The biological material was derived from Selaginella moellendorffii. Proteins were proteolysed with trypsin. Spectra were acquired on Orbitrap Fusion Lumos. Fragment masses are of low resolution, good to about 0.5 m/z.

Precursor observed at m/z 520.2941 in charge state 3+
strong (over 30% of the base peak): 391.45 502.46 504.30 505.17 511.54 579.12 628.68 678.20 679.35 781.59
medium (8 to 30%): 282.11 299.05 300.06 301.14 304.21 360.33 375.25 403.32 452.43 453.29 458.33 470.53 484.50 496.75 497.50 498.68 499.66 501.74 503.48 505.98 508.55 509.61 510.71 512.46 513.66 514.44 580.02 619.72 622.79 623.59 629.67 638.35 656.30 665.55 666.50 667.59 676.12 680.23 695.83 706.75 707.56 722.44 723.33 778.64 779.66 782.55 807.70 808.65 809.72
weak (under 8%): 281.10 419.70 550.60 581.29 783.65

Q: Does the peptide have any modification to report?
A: Modifications to report: none.

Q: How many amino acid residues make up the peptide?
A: A total of 14 residues.

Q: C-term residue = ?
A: Residue: lysine (K).

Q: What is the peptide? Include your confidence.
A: FGVVYVIPTLAHDK [99%]

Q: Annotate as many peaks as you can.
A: 304.21: b3, 391.45: y7(2+), 403.32: b4, 497.50: y9(2+), 579.12: y10(2+), 581.29: b11(2+), 628.68: y11(2+), 678.20: y12(2+), 706.75: y13(2+) or b13(2+), 781.59: y7, 782.55: y7 13C

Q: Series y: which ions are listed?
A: y7, y9, y10, y11 and y12.

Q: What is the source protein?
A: tRNA (guanine-N(7)-)-methyltransferase non-catalytic subunit (SELMODRAFT_441617, D8RL23), residues 146 to 159.